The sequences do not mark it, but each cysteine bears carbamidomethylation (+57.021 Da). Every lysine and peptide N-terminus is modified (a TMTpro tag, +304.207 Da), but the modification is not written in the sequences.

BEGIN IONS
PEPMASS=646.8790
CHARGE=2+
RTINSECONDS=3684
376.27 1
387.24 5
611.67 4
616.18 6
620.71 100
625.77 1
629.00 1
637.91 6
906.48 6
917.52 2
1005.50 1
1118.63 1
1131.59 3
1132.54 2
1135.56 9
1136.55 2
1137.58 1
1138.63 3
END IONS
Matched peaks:
m/z 387.24: y_3
m/z 917.52: y_9
m/z 376.27: b_1
m/z 906.48: b_7
m/z 1005.50: b_8
m/z 1118.63: b_9
m/z 637.91: p-H2O²⁺
Best hit: AGATVSDVLR
How sure: 0.90
Competing matches: n/a
Modified residues: only the fixed ones
Molecular formula: C49[13C]7H98N14[15N]2O18
Calculated mass: 1291.7421 Da
Protein match: Ferritin-like domain-containing protein (KY5_6707c, A0A291QJV9)
Neutral mass: 1291.743 Da
Residues the ladder does not order: G2-D7

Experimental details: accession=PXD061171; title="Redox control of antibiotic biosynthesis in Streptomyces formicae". The material is from Streptomyces formicae. Sample details: material: whole-cell biomass; medium: SFM agar; time: 5 days growth. The proteins were cleaved with trypsin. The peptide ions were fragmented by CID; the mass spectrometer was Orbitrap Eclipse. Fragment tolerance: 0.5 m/z.